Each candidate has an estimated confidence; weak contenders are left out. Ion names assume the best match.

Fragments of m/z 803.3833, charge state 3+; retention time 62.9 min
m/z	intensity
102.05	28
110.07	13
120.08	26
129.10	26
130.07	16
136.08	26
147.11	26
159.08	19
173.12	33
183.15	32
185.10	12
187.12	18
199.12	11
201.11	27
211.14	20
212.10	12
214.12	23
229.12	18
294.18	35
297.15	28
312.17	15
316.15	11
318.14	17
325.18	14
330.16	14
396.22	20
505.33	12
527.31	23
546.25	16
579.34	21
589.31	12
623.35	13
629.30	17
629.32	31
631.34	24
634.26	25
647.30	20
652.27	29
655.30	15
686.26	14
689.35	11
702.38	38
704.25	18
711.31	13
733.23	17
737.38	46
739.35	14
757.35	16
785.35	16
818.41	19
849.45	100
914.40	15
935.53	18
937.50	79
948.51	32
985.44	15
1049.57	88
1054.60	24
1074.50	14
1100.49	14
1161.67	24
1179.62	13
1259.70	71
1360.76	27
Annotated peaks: 102.05 (immonium E) | 120.08 (immonium F) | 147.11 (y(1)) | 294.18 (y(2)) | 312.17 (y(5)^2) | 330.16 (internal ELS) | 623.35 (y(5)) | 686.26 (b(7)-H2O) | 737.38 (y(6)) | 739.35 (y(13)-NH3^2) | 914.40 (b(9)) | 937.50 (y(8)) | 985.44 (b(10)) | 1100.49 (b(11)) | 1179.62 (y(10))
Top candidate: AEGTETDPLADEELSINDTIFK
Confidence: probable, 90%
Mods: none | Molecular formula: C103H162N24O42 | Theoretical neutral mass: 2407.1278 Da | Mass error: +0.1 ppm

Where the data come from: Digestion of the proteins employed trypsin.